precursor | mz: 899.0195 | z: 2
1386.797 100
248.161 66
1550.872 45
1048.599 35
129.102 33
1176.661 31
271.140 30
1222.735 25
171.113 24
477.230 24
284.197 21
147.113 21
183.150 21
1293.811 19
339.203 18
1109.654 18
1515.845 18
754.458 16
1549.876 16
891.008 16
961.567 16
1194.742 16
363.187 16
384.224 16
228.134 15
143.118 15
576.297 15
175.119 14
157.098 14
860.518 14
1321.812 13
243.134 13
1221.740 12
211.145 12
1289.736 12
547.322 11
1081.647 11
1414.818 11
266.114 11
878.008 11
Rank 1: (carb)-LNILTRPSGILVNDTK
Probability: 99%
Alternative assignments: -
Modified residues: carbamylation on the N-terminus
Formula: C78H137N23O25
Monoisotopic mass: 1796.0156 Da
Intensity explained: 35%
Species: Homo sapiens
Observed mass: 1796.024 Da
Peak assignments: a1 = 129.102 | y1 = 147.113 | b1 = 157.098 | y2 = 248.161 | b2 = 271.140 | internal GIL = 284.197 | y3 = 363.187 | b3 = 384.224 | y4 = 477.230 | y5 = 576.297 | b6 = 754.458 | b11 = 1221.740 | b14 = 1549.876

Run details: The origin of the sample is Homo sapiens. Sample details: clinical group: histologically normal; time: adult; material: CD4+ T cells; extract: basic reversed-phase peptide fractionation; method: basic reversed-phase fractionation, LTQ Orbitrap Elite; fraction: 02. Proteins were digested with trypsin. The data were collected using HCD fragmentation.